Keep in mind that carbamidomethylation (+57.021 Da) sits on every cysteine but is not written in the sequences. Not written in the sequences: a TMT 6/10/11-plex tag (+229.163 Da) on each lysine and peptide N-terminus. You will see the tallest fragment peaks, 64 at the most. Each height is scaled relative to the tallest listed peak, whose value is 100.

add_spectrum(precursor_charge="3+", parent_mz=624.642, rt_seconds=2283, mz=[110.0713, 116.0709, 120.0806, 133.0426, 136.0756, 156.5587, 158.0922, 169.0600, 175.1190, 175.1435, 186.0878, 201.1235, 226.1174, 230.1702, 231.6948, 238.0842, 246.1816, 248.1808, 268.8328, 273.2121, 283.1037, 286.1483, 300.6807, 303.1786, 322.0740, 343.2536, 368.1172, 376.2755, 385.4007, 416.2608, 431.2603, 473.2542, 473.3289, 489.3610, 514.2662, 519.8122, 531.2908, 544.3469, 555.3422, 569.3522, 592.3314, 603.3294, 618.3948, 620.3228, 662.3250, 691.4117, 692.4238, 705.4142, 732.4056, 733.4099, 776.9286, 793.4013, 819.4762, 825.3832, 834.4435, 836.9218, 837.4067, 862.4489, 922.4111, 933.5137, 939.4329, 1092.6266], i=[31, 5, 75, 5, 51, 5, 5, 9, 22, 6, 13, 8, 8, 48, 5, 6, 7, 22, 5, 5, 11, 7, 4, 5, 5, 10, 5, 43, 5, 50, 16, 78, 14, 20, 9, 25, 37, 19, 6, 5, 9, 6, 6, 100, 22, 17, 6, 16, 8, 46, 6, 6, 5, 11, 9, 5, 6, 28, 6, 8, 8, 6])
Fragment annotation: 120.0806 imm F; 136.0756 imm Y; 158.0922 y1-NH3; 175.1190 y1; 186.0878 int. AN; 230.1702 intact tag; 273.2121 a1; 286.1483 y2-NH3; 303.1786 y2; 416.2608 y3; 473.2542 b3; 514.2662 y4-NH3; 531.2908 y4; 592.3314 a4; 620.3228 b4; 662.3250 y5; 705.4142 a5; 733.4099 b5; 825.3832 y6; 862.4489 b6; 922.4111 y7-NH3; 939.4329 y7
Potential peptides:
- AGDFLEANYMN(deam)LQR [confident, 99%]
PTMs: deamidation on N11
Molecular formula: C79[13C]4H127N20[15N]O26S
Theoretical neutral mass: 1870.9086 Da
Bonds covered: 11 of 13
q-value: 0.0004
Source protein: Complement C3 (C3, P01024)
Protein positions: 1172-1185
Protein's organism: Homo sapiens
Observed mass: 1870.904 Da

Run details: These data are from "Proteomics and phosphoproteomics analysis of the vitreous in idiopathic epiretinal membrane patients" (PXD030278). The sample analysed here came from Homo sapiens. The sample: material: vitreous humor. Proteolysis was carried out with trypsin. Mass spectrometer Orbitrap Exploris 480, fragmentation HCD.